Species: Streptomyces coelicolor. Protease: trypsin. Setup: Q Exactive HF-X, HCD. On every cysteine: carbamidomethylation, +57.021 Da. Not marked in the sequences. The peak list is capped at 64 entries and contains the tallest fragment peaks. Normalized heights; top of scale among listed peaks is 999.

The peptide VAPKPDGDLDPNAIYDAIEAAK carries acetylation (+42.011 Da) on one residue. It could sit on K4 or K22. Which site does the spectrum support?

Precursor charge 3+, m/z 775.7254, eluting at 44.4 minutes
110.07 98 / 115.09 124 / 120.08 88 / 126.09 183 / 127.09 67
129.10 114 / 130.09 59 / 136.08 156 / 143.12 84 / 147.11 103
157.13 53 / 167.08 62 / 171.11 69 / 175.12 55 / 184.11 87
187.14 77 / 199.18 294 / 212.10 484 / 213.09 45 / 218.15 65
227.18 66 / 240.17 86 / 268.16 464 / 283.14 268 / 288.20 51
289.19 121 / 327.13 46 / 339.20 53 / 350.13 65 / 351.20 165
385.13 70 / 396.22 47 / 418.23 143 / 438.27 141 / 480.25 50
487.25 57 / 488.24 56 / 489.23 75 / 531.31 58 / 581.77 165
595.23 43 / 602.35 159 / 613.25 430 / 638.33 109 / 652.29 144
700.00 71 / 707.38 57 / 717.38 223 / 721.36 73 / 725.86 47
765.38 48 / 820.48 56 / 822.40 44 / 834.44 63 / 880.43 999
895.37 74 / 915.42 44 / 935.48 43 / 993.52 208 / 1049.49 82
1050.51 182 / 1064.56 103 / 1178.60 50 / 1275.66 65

Site: K4. Peptide: VAPK[+42.0106]PDGDLDPNAIYDAIEAAK. y(7) at 717.38, y(9) at 993.52 and b(10) at 1050.51 will fit K4 but will not fit K22.

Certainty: very high
Fragment annotation: 147.11 [y(1)], 218.15 [y(2)], 289.19 [y(3)], 418.23 [y(4)], 531.31 [y(5)], 602.35 [y(6)], 717.38 [y(7)], 993.52 [y(9)], 1064.56 [y(10)], 1178.60 [y(11)], 1275.66 [y(12)], 638.33 [y(12) 2+], 171.11 [b(2)], 268.16 [b(3)], 438.27 [b(4)], 822.40 [b(8)], 935.48 [b(9)], 1050.51 [b(10)], 129.10 [y(1)-H2O], 130.09 [y(1)-NH3], 143.12 [a(2)], 240.17 [a(3)], 184.11 [int PN-CO], 212.10 [int PN], 213.09 [int PD], 283.14 [int PNA], 327.13 [int DPN], 339.20 [int APK[+42.0106]], 350.13 [int YDA], 385.13 [int PDGD], 396.22 [int PNAI], 480.25 [int PK[+42.0106]PD], 613.25 [int PDGDLD], 652.29 [int PK[+42.0106]PDGD], 126.09 [immonium K(ac)-NH3], 136.08 [immonium Y]